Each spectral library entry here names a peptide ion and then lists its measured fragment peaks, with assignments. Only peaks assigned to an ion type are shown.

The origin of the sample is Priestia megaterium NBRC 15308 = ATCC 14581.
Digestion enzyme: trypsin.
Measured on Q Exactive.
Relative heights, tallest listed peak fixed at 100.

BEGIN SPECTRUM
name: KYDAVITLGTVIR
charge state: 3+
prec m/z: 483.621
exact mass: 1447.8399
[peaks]
{136.076, 19} [imm(Y)]
{158.092, 10} [y1-NH3+]
{175.119, 74} [y1+]
{264.169, 11} [a2+]
{271.176, 13} [y2-NH3+]
{286.139, 7} [internal DAV]
{288.203, 14} [y2+]
{350.136, 8} [internal YDA]
{387.272, 10} [y3+]
{407.190, 6} [b3+]
{449.204, 6} [internal YDAV]
{478.229, 5} [b4+]
{488.319, 13} [y4+]
{527.330, 44} [y5-H2O+]
{545.340, 100} [y5+]
{577.297, 38} [b5+]
{640.414, 12} [y6-H2O+]
{658.425, 16} [y6+]
{690.379, 10} [b6+]
{741.467, 10} [y7-H2O+]
{759.479, 9} [y7+]
END SPECTRUM
Confidence: 99%